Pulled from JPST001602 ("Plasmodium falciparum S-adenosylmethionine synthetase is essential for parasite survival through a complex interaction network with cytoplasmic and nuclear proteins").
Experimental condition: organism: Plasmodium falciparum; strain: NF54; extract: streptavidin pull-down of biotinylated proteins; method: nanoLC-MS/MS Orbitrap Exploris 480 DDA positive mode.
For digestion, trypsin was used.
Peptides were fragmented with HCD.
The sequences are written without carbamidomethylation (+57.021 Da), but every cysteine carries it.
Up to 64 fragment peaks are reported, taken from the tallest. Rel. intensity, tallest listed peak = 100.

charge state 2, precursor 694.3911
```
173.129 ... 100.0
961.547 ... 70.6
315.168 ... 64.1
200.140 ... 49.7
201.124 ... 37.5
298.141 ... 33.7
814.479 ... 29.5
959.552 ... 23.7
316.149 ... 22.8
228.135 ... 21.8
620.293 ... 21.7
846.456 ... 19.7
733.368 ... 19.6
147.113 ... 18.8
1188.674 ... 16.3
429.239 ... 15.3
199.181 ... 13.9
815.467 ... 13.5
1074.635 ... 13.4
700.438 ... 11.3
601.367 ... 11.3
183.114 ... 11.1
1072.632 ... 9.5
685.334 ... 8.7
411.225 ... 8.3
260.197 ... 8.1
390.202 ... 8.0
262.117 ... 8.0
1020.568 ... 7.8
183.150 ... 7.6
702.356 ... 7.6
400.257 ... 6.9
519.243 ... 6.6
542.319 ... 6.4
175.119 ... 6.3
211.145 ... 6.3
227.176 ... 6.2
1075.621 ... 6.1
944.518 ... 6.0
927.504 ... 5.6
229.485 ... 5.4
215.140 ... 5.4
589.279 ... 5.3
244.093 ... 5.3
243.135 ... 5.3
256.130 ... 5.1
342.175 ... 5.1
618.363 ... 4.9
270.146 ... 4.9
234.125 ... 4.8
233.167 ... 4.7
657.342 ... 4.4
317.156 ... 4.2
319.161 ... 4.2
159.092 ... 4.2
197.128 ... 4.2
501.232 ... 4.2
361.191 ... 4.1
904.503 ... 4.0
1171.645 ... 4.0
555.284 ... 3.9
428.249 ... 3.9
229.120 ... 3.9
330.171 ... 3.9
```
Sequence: DSIILLLTENEK
Reliability: 99%
Elemental formula: C61H106N14O22 | Monoisotopic mass: 1386.7606 Da | Precursor mass error: +5.1 ppm | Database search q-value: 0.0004 | Precursor neutral mass: 1386.768 Da
Assignments: 147.113 y1, 298.141 b3-H2O, 316.149 b3, 390.202 y3, 411.225 b4-H2O, 429.239 b4, 501.232 y4-H2O, 519.243 y4, 542.319 b5, 620.293 y5, 733.368 y6, 846.456 y7, 959.552 y8, 1072.632 y9